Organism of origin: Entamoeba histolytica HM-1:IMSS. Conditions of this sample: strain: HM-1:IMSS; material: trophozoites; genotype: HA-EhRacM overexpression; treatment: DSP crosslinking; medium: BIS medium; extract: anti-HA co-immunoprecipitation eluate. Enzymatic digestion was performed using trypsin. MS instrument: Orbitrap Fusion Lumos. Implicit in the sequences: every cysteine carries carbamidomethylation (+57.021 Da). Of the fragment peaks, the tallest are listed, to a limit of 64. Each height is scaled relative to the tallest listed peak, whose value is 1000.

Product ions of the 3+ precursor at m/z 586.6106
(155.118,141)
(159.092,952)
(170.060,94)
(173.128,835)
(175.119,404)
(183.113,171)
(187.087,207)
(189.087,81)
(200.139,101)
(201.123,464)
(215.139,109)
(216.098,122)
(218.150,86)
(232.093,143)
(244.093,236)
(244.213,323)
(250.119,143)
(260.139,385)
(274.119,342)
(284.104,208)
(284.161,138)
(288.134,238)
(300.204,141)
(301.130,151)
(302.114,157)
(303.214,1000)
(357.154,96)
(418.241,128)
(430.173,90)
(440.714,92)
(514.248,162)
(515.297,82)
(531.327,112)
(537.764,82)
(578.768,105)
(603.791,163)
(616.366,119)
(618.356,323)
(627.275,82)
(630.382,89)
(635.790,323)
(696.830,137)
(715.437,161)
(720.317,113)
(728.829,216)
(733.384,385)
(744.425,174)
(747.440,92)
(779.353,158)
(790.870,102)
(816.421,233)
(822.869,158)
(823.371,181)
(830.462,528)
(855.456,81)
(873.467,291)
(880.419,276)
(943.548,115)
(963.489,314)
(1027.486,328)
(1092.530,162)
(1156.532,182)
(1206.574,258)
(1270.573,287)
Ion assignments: [(175.119, "y1"), (303.214, "y2"), (418.241, "y3"), (531.327, "y4"), (618.356, "y5"), (733.384, "y6"), (880.419, "y7"), (440.714, "y7 2+"), (1027.486, "y8"), (514.248, "y8 2+"), (1156.532, "y9"), (578.768, "y9 2+"), (1270.573, "y10"), (635.790, "y10 2+"), (728.829, "y11 2+"), (779.353, "y12 2+"), (822.869, "y13 2+"), (201.123, "b2"), (816.421, "y7-CH4SO"), (963.489, "y8-CH4SO"), (1092.530, "y9-CH4SO"), (1206.574, "y10-CH4SO"), (603.791, "y10-CH4SO 2+"), (627.275, "y10-NH3 2+"), (696.830, "y11-CH4SO 2+"), (720.317, "y11-NH3 2+"), (790.870, "y13-CH4SO 2+"), (183.113, "b2-H2O"), (284.161, "b3-H2O"), (173.128, "a2"), (189.087, "ST internal"), (216.098, "NE-CO internal"), (244.093, "NE internal"), (260.139, "TW-CO internal"), (288.134, "TW internal"), (301.130, "WN internal"), (430.173, "WNE internal"), (159.092, "Imm-W"), (823.371, "y13 2+ isotope")]
Best match: ISTWNEFM[+15.9949]DSLDKR
Est. probability: 99%
Modified residues: oxidation on M8
Explained intensity: 71%
Cleavages seen: 13 of 13
From protein: Proline--tRNA ligase (EHI_040400, C4M2G9)
Residues: 444-457
Measured neutral mass: 1756.810 Da
Order not shown by the fragments: none